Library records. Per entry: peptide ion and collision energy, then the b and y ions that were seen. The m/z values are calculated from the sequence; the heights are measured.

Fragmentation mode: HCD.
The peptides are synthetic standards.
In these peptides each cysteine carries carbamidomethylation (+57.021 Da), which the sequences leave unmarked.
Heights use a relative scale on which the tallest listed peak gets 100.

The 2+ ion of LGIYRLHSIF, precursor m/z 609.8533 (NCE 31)
```
166.086 = 7 y1
171.113 = 5 b2
279.170 = 9 y2
284.197 = 3 b3
427.256 = 29 b7++
468.259 = 1 y7++
470.772 = 100 b8++
503.261 = 5 y4
524.801 = 4 y8++
527.314 = 22 b9++
553.311 = 9 y9++
603.361 = 8 b5
716.445 = 9 b6
772.446 = 4 y6
853.504 = 24 b7
935.510 = 13 y7
940.536 = 17 b8
1048.594 = 3 y8
1105.615 = 9 y9
```

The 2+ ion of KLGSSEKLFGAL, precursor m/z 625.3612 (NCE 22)
```
132.102 = 5 y1
203.139 = 5 y2
242.186 = 16 b2
260.160 = 6 y3
299.208 = 2 b3
386.240 = 4 b4
407.229 = 10 y4
473.272 = 3 b5
495.785 = 22 b9++
520.313 = 3 y5
524.295 = 14 b10++
559.814 = 100 b11++
561.314 = 4 y11++
648.408 = 5 y6
730.409 = 8 b7
777.451 = 3 y7
843.493 = 12 b8
951.515 = 3 y9
990.562 = 10 b9
1008.536 = 32 y10
1047.583 = 3 b10
1121.620 = 24 y11
```

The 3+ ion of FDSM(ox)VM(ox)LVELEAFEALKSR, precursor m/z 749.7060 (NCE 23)
```
175.119 = 4 y1
262.151 = 9 y2
263.103 = 74 b2
350.135 = 17 b3
390.246 = 7 y3
425.743 = 4 y7++
461.261 = 6 y8++
497.170 = 24 b4
503.330 = 6 y4
525.783 = 6 y9++
574.367 = 9 y5
582.325 = 7 y10++
596.238 = 24 b5
646.846 = 22 y11++
696.380 = 28 y12++
703.410 = 7 y6
752.922 = 39 y13++
826.440 = 100 y14++
850.478 = 11 y7
856.358 = 6 b7
875.974 = 85 y15++
921.515 = 7 y8
949.492 = 20 y16++
955.426 = 6 b8
993.008 = 96 y17++
1050.521 = 33 y18++
1084.469 = 4 b9
1292.684 = 2 y11
```

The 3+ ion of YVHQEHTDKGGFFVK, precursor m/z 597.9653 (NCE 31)
```
147.113 = 35 y1
246.181 = 13 y2
263.139 = 9 b2
391.732 = 7 y7++
393.250 = 4 y3
397.683 = 6 b6++
400.198 = 21 b3
449.245 = 4 y8++
499.769 = 10 y9++
505.720 = 7 b8++
528.257 = 2 b4
568.298 = 11 y10++
569.767 = 7 b9++
626.789 = 1 b11++
632.820 = 6 y11++
654.361 = 20 y6
657.299 = 9 b5
696.849 = 22 y12++
700.323 = 7 b12++
765.378 = 100 y13++
773.857 = 15 b13++
782.456 = 12 y7
794.358 = 4 b6
814.913 = 10 y14++
823.392 = 6 b14++
895.406 = 2 b7
897.483 = 8 y8
998.531 = 7 y9
1010.433 = 4 b8
1135.589 = 5 y10
1264.632 = 6 y11
```

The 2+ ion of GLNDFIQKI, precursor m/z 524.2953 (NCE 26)
```
132.102 = 10 y1
171.113 = 37 b2
260.197 = 55 y2
285.156 = 10 b3
388.255 = 24 y3
400.183 = 12 b4
439.243 = 14 y7++
458.748 = 3 b8++
495.785 = 3 y8++
501.340 = 22 y4
547.251 = 13 b5
648.408 = 27 y5
660.335 = 15 b6
763.435 = 32 y6
788.394 = 11 b7
877.478 = 100 y7
916.489 = 8 b8
```

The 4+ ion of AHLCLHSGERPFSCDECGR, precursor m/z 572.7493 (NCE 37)
```
175.119 = 9 y1
209.103 = 50 b2
232.140 = 5 y2
322.187 = 12 b3
366.684 = 3 b6++
392.171 = 15 y3
482.218 = 10 b4
521.214 = 25 y4
565.232 = 17 y14+++
589.928 = 1 b15+++
595.302 = 6 b5
636.241 = 8 y5
642.266 = 9 y10++
656.270 = 8 y16+++
693.965 = 8 y17+++
706.788 = 2 y11++
735.298 = 34 y12++
778.814 = 100 y13++
796.271 = 7 y6
847.344 = 33 y14++
883.303 = 8 y7
903.886 = 20 y15++
983.901 = 9 y16++
1040.443 = 2 y17++
1127.424 = 18 y9
```

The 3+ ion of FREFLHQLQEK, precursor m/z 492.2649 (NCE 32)
```
147.113 = 24 y1
276.155 = 13 y2
304.177 = 4 b2
391.711 = 27 y6++
404.214 = 9 y3
415.719 = 36 b6++
433.219 = 9 b3
479.748 = 100 b7++
517.298 = 31 y4
536.290 = 36 b8++
580.288 = 33 b4
586.309 = 9 y9++
600.320 = 27 b9++
645.357 = 31 y5
664.841 = 15 b10++
693.372 = 76 b5
782.416 = 13 y6
830.431 = 31 b6
958.489 = 5 b7
1071.573 = 4 b8
```

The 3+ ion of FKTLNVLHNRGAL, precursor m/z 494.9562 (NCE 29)
```
132.102 = 3 y1
276.171 = 17 b2
334.185 = 10 y6++
352.211 = 1 b6++
377.218 = 3 b3
390.727 = 5 y7++
416.262 = 1 y4
440.262 = 10 y8++
497.283 = 16 y9++
530.305 = 14 y5
553.825 = 13 y10++
604.345 = 100 b5
667.363 = 34 y6
668.396 = 26 y12++
676.383 = 2 b12++
703.414 = 6 b6
780.448 = 13 y7
816.498 = 1 b7
879.516 = 4 y8
993.559 = 5 y9
```

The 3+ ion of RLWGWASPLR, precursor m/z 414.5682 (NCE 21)
```
175.119 = 6 y1
193.132 = 24 y3++
236.648 = 24 y4++
270.192 = 8 b2
272.166 = 5 y5++
288.203 = 4 y2
350.190 = 28 b5++
365.206 = 1 y6++
385.256 = 80 y3
385.708 = 6 b6++
429.224 = 8 b7++
456.272 = 18 b3
472.288 = 100 y4
513.293 = 71 b4
543.325 = 87 y5
699.373 = 55 b5
729.404 = 2 y6
770.410 = 34 b6
857.442 = 4 b7
```